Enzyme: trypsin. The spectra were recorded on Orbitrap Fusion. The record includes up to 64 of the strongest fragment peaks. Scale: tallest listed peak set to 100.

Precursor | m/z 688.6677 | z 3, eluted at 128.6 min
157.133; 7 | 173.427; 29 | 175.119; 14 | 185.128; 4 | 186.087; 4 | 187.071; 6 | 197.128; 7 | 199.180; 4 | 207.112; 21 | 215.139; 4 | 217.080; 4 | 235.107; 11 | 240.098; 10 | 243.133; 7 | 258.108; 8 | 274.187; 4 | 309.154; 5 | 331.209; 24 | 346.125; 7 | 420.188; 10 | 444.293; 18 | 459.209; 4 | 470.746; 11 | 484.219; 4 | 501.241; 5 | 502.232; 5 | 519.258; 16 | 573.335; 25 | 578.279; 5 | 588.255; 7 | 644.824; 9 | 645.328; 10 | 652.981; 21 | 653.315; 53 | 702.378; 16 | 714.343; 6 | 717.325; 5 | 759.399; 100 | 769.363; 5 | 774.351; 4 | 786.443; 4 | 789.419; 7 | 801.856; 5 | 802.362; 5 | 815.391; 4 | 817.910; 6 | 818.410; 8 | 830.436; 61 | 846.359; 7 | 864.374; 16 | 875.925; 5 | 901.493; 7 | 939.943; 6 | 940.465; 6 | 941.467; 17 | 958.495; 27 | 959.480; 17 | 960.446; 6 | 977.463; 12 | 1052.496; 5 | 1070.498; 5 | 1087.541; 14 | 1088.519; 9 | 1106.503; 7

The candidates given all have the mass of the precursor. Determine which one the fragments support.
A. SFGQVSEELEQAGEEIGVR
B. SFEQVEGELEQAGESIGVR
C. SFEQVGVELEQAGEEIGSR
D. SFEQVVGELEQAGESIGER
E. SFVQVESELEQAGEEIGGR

Which one? A, SFGQVSEELEQAGEEIGVR. Looking at matched b and y ions, we get 16 for A, 5 for B, 3 for C, 3 for D and 2 for E.

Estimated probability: 99%
What each peak is: y1 175.119, int GQ 186.087, int GE 187.071, a2 207.112, int EL-CO 215.139, int SE 217.080, b2 235.107, int EQ-H2O 240.098, int EL 243.133, int EQ 258.108, y2 274.187, y3 331.209, int SEE 346.125, b4 420.188, y4 444.293, int SEEL 459.209, y9-H2O++ 470.746, b5-H2O 501.241, b5-NH3 502.232, b5 519.258, y5 573.335, y6 702.378, b7-H2O 717.325, y7 759.399, y8 830.436, b8-H2O 846.359, b8 864.374, y9-NH3 941.467, y9 958.495, b9 977.463, y10 1087.541, b10 1106.503